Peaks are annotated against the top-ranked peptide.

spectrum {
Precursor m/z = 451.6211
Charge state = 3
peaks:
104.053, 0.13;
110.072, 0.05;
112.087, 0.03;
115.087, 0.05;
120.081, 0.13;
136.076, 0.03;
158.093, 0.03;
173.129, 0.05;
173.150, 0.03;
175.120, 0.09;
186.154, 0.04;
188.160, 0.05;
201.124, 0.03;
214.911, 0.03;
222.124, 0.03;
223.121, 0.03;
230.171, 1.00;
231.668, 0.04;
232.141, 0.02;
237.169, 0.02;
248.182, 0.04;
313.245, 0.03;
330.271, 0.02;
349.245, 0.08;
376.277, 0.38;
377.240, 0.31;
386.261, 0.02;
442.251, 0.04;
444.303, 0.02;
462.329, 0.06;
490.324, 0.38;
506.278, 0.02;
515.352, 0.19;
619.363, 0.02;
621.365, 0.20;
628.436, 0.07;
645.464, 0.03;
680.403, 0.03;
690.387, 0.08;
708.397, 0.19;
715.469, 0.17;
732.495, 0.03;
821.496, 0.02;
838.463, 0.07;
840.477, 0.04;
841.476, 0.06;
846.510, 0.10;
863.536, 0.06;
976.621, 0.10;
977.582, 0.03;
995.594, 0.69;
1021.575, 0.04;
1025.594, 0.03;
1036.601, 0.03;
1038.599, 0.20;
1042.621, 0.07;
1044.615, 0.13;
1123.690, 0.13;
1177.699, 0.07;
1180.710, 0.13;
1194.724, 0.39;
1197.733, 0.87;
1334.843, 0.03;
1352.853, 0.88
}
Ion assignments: [(230.17, "intact tag"), (1352.85, "precursor"), (490.32, "b2"), (376.28, "y1"), (377.24, "b1"), (621.37, "b3"), (515.35, "y2-NH3"), (708.40, "b4"), (715.47, "y4-NH3"), (120.08, "F immonium"), (104.05, "M immonium"), (846.51, "y5-NH3"), (976.62, "y6"), (349.25, "a1"), (690.39, "b4-H2O"), (628.44, "y3-NH3"), (462.33, "a2"), (863.54, "y5"), (112.09, "R-NH3 immonium"), (977.58, "b6"), (732.50, "y4"), (680.40, "a4"), (645.46, "y3")]
Putative peptide: (+229.16)-FIMSLRK(+229.16) [0.98]
Modifications: a TMT 6/10/11-plex tag on the N-terminus and a TMT 6/10/11-plex tag on K7
Calculated mass: 1351.8416 Da
Precursor mass error: -0.1 ppm
Bond coverage: 5 of 6
Source protein: Squalene monooxygenase (SQLE, Q14534)
Protein positions: 229-235
Organism: Homo sapiens
Observed mass: 1351.841 Da

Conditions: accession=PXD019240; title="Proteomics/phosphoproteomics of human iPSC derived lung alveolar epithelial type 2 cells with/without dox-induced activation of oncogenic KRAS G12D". The sample derives from Homo sapiens. Sample conditions: strain: iPSC line with NKX2-1 GFP and SFTPC tdTomato reporters; material: iPSC-derived alveolar epithelial type 2 cells; genotype: doxycycline-inducible KRAS G12D in AAVS1; extract: whole proteome; tmt mix: doxycycline vs vehicle. Cleavage enzyme: trypsin. Analysis was carried out on Q Exactive HF-X. Fragment m/z values are singly charged equivalents where a charge could be assigned, and as recorded otherwise.